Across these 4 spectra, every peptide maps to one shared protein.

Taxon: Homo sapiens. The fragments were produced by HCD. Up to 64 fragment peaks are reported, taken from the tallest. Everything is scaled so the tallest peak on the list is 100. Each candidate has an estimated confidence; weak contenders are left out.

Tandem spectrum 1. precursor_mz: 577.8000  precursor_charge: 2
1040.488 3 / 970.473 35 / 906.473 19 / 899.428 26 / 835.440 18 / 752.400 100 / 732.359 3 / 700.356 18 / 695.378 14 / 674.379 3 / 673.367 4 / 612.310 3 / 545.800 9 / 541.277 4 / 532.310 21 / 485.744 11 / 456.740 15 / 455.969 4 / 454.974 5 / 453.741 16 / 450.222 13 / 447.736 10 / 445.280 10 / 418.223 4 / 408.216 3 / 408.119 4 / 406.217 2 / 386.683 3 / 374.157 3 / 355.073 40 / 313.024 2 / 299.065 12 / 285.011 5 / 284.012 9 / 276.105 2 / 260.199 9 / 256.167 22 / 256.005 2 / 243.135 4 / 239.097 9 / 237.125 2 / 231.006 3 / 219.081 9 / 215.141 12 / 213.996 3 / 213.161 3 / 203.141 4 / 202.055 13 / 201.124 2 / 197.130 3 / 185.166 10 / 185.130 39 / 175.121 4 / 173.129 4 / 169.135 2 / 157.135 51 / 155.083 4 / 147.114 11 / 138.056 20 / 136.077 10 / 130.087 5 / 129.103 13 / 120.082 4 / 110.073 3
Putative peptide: ALAM(+15.99)GYSGQLK [high, 99%]
Annotated peaks:
147.11 → y1+ +K
260.20 → y2+ +L
445.28 → y4+ +GQ
532.31 → y5+ +S
695.38 → y6+ +Y
752.40 → y7+ +G
899.43 → y8+ +M(+15.99)
450.22 → y8++
970.47 → y9+ +A
485.74 → y9++
185.13 → b2+ +AL
256.17 → b3+ +A
129.10 → y1-H2O+
130.09 → y1-NH3+
835.44 → y8-CH4SO+
418.22 → y8-CH4SO++
906.47 → y9-CH4SO+
453.74 → y9-CH4SO++
157.14 → a2+
545.80 → parent-CH4SO++
219.08 → AM(+15.99) internal
276.11 → AM(+15.99)G internal
136.08 → Y immonium

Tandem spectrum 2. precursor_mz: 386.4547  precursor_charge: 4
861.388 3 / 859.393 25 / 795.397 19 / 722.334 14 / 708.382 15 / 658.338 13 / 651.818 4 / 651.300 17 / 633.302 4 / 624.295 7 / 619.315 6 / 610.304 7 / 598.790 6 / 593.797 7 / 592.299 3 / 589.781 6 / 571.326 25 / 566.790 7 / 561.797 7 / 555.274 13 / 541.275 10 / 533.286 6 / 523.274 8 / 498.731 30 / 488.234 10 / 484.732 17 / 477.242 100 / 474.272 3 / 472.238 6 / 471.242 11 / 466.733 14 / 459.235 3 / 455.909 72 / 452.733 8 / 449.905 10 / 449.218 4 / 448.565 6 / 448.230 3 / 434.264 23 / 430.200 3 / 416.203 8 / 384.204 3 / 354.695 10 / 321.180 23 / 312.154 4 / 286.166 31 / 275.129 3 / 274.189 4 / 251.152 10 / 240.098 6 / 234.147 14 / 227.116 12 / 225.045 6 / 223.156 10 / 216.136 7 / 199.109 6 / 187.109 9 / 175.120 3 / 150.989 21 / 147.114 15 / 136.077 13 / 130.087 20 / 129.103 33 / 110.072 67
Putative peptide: LSRPM(+15.99)YAHHISSK [high, 99%]
Annotated peaks:
147.11 → y1+ +K
234.15 → y2+ +S
321.18 → y3+ +S
434.26 → y4+ +I
571.33 → y5+ +H
286.17 → y5++
708.38 → y6+ +H
354.70 → y6++
593.80 → y10++
448.23 → y11+++ +R
477.24 → y12+++ +S
555.27 → b9++
129.10 → y1-H2O+
130.09 → y1-NH3+
216.14 → y2-H2O+
223.16 → HI-CO internal
251.15 → HI internal
275.13 → HH internal
488.23 → SRPM(+15.99) internal
110.07 → H immonium
136.08 → Y immonium

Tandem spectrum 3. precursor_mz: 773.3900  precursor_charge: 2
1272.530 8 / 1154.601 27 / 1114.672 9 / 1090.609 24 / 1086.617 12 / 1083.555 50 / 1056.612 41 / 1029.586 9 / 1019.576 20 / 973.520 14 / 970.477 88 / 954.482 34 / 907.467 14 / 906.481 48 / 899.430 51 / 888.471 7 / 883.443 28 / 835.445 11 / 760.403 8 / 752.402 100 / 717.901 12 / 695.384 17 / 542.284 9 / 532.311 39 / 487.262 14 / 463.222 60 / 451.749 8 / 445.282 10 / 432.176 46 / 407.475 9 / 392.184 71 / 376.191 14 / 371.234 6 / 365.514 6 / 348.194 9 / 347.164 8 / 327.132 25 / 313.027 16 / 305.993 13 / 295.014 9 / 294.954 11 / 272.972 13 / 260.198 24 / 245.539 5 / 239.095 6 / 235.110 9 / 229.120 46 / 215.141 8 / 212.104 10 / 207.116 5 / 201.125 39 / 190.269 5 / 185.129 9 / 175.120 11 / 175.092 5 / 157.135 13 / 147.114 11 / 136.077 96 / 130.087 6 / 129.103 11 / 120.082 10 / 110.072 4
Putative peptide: DLYALAM(+15.99)GYSGQLK [high, 99%]
Annotated peaks:
147.11 → y1+ +K
260.20 → y2+ +L
445.28 → y4+ +GQ
532.31 → y5+ +S
695.38 → y6+ +Y
752.40 → y7+ +G
899.43 → y8+ +M(+15.99)
970.48 → y9+ +A
1083.56 → y10+ +L
542.28 → y10++
1154.60 → y11+ +A
229.12 → b2+ +DL
392.18 → b3+ +Y
463.22 → b4+ +A
129.10 → y1-H2O+
130.09 → y1-NH3+
371.23 → y3-NH3+
201.13 → a2+
157.14 → AL-CO internal
185.13 → AL internal
207.12 → YA-CO internal
235.11 → YA internal
348.19 → LYA internal
136.08 → Y immonium

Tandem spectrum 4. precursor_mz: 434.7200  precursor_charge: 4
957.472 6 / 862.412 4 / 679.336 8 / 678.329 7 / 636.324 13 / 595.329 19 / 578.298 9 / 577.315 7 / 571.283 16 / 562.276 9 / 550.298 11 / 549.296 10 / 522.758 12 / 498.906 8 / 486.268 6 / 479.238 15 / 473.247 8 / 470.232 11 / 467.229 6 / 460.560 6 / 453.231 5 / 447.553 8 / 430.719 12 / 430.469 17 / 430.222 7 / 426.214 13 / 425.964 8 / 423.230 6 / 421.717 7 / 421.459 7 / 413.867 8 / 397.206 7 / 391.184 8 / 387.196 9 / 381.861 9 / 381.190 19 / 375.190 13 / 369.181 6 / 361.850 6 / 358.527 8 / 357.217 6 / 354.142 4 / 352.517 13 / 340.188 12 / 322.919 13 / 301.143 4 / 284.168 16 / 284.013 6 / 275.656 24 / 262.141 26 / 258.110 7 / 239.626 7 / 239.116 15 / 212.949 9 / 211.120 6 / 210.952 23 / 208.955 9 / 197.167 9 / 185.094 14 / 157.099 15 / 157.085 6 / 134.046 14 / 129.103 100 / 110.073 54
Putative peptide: KIDTHPSPSHSSTVKD [fairly high, 90%]
Annotated peaks:
134.05 → y1+ +D
262.14 → y2+ +K
549.30 → y5+ +STV
636.32 → y6+ +S
387.20 → y7++ +H
430.72 → y8++ +S
957.47 → y9+ +P
479.24 → y9++
522.76 → y10++ +S
571.28 → y11++ +P
381.19 → y11+++
460.56 → y13+++ +TH
498.91 → y14+++ +D
357.22 → b3+ +KID
595.33 → b5+ +TH
470.23 → y9-H2O++
562.28 → y11-H2O++
340.19 → b3-NH3+
577.32 → b5-H2O+
578.30 → b5-NH3+
473.25 → b9-H2O++
679.34 → b13-H2O++
430.22 → parent-H2O++++
430.47 → parent-NH3++++
157.10 → PS-CO internal
185.09 → PS internal
211.12 → TH-CO internal
239.12 → TH internal
354.14 → DTH internal
369.18 → PSPS internal
375.19 → SSTV internal
467.23 → IDTH internal
110.07 → H immonium

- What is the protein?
  THO complex subunit 2 (THOC2, Q8NI27).